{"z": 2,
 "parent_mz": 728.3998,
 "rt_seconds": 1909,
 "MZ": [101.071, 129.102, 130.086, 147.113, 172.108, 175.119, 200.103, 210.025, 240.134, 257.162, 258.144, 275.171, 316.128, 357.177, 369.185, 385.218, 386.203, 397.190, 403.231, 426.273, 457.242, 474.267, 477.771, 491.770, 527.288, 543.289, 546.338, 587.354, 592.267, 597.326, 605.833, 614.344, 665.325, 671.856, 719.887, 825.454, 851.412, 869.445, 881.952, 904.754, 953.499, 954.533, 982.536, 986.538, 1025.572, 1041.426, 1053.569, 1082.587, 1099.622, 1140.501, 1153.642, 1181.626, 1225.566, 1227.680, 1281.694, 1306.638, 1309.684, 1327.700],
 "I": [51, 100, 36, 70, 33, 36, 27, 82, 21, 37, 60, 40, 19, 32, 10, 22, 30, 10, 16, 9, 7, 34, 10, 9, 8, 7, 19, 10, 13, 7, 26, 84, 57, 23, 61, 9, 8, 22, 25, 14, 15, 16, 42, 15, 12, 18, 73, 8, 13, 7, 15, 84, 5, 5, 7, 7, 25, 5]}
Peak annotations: 147.113 -> y(1) +K | 275.171 -> y(2) +Q | 403.231 -> y(3) +Q | 474.267 -> y(4) +A | 587.354 -> y(5) +L | 986.538 -> y(8) +NRE | 1099.622 -> y(9) +L | 1227.680 -> y(10) +Q | 614.344 -> y(10)++ | 671.856 -> y(11)++ +D | 357.177 -> b(3) +IDQ | 869.445 -> b(7) | 982.536 -> b(8) +L | 491.770 -> b(8)++ | 1053.569 -> b(9) +A | 527.288 -> b(9)++ | 1181.626 -> b(10) +Q | 1309.684 -> b(11) +Q | 129.102 -> y(1)-H2O | 130.086 -> y(1)-NH3 | 257.162 -> y(2)-H2O | 258.144 -> y(2)-NH3 | 385.218 -> y(3)-H2O | 386.203 -> y(3)-NH3 | 457.242 -> y(4)-NH3 | 1082.587 -> y(9)-NH3 | 605.833 -> y(10)-NH3++ | 954.533 -> a(8) | 1025.572 -> a(9) | 1281.694 -> a(11) | 719.887 -> parent-NH3++ | 172.108 -> int AQ-CO | 200.103 -> int AQ | 101.071 -> immonium Q
Candidates, best first: {"IDQLNRELAQQK": "99%"}
Modified residues: none
Molecular formula: C61H106N20O21
Calculated monoisotopic mass: 1454.7841 Da
Bonds covered: 9 of 11
From protein: MICOS complex subunit Mic60 (Immt, Q8CAQ8)
Taxon: Mus musculus
Measured neutral mass: 1454.785 Da
Order not shown by the fragments: N5-E7

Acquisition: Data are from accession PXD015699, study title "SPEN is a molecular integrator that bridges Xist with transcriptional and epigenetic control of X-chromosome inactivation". The analysed material came from Mus musculus. Conditions of this sample: material: nuclear extract; extract: GFP-trap immunoprecipitate. For digestion, trypsin was used. The instrument in this experiment was Q Exactive HF-X; ions were fragmented by HCD.